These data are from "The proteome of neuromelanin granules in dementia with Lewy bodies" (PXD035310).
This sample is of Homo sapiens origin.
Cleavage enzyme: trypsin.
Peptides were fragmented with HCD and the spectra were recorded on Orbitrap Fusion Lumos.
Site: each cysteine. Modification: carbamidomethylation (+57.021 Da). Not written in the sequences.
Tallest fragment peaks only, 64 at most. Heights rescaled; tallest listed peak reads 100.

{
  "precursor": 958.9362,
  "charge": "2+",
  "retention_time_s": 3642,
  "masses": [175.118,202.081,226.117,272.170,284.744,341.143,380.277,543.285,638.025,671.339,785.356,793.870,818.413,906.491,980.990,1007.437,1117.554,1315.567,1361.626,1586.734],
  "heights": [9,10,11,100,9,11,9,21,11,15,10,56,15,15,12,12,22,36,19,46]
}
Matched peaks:
175.118 → y1+ +R
272.170 → y2+ +P
543.285 → y5+ +GVD
671.339 → y6+ +Q
818.413 → y7+ +F
1117.554 → y10+ +GEL
1361.626 → y12+ +DE
1586.734 → y14+ +PQ
793.870 → y14++
202.081 → b2+ +NS
785.356 → y14-NH3++
226.117 → internal-PQ
341.143 → internal-PQD
What it could be:
1. NSEPQDEGELFQGVDPR [firm, 99%]
Modified residues: none
Calculated mass: 1915.8548 Da
Bond coverage: 9 of 16
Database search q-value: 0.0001
Protein: Neurosecretory protein VGF (VGF, O15240)
Protein's organism: Homo sapiens
Observed mass: 1915.858 Da
Residues whose order the peaks leave open: N1-S2, P4-Q5, D6-E7, G8-L10, G13-D15